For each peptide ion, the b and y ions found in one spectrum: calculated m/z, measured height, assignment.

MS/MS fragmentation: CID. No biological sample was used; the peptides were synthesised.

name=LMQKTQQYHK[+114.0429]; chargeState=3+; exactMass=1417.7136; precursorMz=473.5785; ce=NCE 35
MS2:
245.132[14] (b2)
261.156[3] (y1)
365.699[1] (b6 2+)
373.190[2] (b3)
398.215[3] (y2)
429.729[3] (b7 2+)
459.725[4] (y6 2+)
501.285[2] (b4)
523.773[16] (y7 2+)
561.278[2] (y3)
579.790[38] (b9 2+)
587.802[100] (y8 2+)
653.322[94] (y9 2+)
689.337[2] (y4)
$$$$

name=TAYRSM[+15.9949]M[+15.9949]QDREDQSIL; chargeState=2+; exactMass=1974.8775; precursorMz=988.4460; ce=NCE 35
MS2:
758.811[100] (b12 2+)
860.447[56] (y7)
902.404[11] (y14 2+)
1116.445[33] (b9)
$$$$

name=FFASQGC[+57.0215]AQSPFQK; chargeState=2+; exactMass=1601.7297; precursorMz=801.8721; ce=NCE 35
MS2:
275.171[4] (y2)
295.144[15] (b2)
366.181[15] (b3)
422.240[7] (y3)
519.293[89] (y4)
575.769[7] (y10 2+)
581.272[22] (b5)
606.325[100] (y5)
619.285[33] (y11 2+)
638.293[15] (b6)
654.804[56] (y12 2+)
734.383[22] (y6)
869.361[11] (b8)
965.451[22] (y8)
997.420[48] (b9)
1022.472[85] (y9)
1084.452[41] (b10)
1150.531[19] (y10)
1237.563[26] (y11)
1308.600[11] (y12)
1328.573[7] (b12)
1456.631[11] (b13)
$$$$

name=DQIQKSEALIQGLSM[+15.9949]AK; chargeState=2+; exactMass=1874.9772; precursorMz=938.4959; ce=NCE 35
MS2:
357.177[15] (b3)
365.185[5] (y3)
452.217[25] (y4)
485.235[10] (b4)
613.330[5] (b5)
622.323[45] (y6)
696.382[15] (y13 2+)
700.362[20] (b6)
750.381[45] (y7)
760.411[15] (y14 2+)
816.953[40] (y15 2+)
829.405[20] (b7)
863.466[60] (y8)
865.443[15] (b16 2+)
880.982[100] (y16 2+)
900.442[25] (b8)
976.550[35] (y9)
1013.526[25] (b9)
1047.587[40] (y10)
1126.610[40] (b10)
1176.629[25] (y11)
1254.669[30] (b11)
1263.661[95] (y12)
1391.756[35] (y13)
1424.774[20] (b13)
1511.806[5] (b14)
1519.815[10] (y14)
$$$$

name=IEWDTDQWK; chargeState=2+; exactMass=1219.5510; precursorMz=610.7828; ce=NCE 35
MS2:
243.134[28] (b2)
333.192[4] (y2)
429.213[6] (b3)
461.251[3] (y3)
489.719[16] (y7 2+)
544.240[5] (b4)
554.241[3] (y8 2+)
576.278[5] (y4)
645.288[2] (b5)
677.325[10] (y5)
760.315[2] (b6)
792.352[20] (y6)
888.373[3] (b7)
978.432[100] (y7)
1074.453[3] (b8)
1107.474[5] (y8)
$$$$

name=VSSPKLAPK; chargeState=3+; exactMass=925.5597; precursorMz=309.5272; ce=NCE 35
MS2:
187.108[6] (b2)
214.647[3] (y4 2+)
244.166[2] (y2)
250.147[1] (b5 2+)
315.203[1] (y3)
327.221[6] (y6 2+)
371.193[35] (b4)
390.734[1] (b8 2+)
414.253[100] (y8 2+)
428.287[2] (y4)
$$$$

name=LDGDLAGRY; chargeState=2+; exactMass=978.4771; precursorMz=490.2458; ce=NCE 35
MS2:
182.081[30] (y1)
229.118[35] (b2)
286.140[6] (b3)
290.166[5] (y5 2+)
338.182[5] (y2)
347.680[5] (y6 2+)
376.190[2] (y7 2+)
395.204[71] (y3)
399.709[29] (b8 2+)
401.167[35] (b4)
433.704[6] (y8 2+)
466.241[100] (y4)
514.251[20] (b5)
579.325[42] (y5)
585.288[26] (b6)
642.309[3] (b7)
694.352[6] (y6)
751.373[67] (y7)
798.410[27] (b8)
866.400[15] (y8)
$$$$

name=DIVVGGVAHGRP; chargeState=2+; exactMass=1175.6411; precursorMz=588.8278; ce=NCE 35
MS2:
229.118[13] (b2)
272.172[5] (y2)
318.682[1] (y6 2+)
328.187[18] (b3)
329.193[13] (y3)
347.193[1] (y7 2+)
375.704[4] (y8 2+)
425.238[17] (y9 2+)
427.255[6] (b4)
453.246[5] (b10 2+)
466.252[16] (y4)
474.772[28] (y10 2+)
484.277[8] (b5)
531.296[100] (b11 2+)
537.289[20] (y5)
541.298[7] (b6)
636.358[6] (y6)
640.366[9] (b7)
693.379[14] (y7)
711.404[4] (b8)
750.401[42] (y8)
848.462[9] (b9)
849.469[20] (y9)
905.484[7] (b10)
948.537[4] (y10)
1061.621[4] (y11)
$$$$

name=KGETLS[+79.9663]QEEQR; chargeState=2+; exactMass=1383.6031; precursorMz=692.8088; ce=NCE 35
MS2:
303.178[100] (y2)
315.166[16] (b3)
412.681[2] (b7 2+)
416.214[9] (b4)
428.663[3] (y6 2+)
432.220[49] (y3)
485.206[4] (y7 2+)
529.298[52] (b5)
535.729[4] (y8 2+)
541.724[2] (b9 2+)
561.263[29] (y4)
605.753[3] (b10 2+)
628.761[18] (y10 2+)
824.355[4] (b7)
856.320[51] (y6)
953.398[17] (b8)
969.404[5] (y7)
1070.451[15] (y8)
1082.440[33] (b9)
1199.494[5] (y9)
1210.499[9] (b10)
1256.516[21] (y10)
$$$$

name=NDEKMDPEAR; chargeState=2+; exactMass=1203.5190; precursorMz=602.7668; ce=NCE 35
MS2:
175.119[2] (y1)
246.156[16] (y2)
359.120[9] (b3)
375.199[6] (y3)
423.711[2] (y7 2+)
472.251[100] (y4)
487.215[60] (b4)
488.232[18] (y8 2+)
545.745[63] (y9 2+)
587.278[53] (y5)
618.255[21] (b5)
718.319[80] (y6)
733.282[50] (b6)
830.335[2] (b7)
846.414[38] (y7)
959.378[10] (b8)
975.456[4] (y8)
1030.415[4] (b9)
$$$$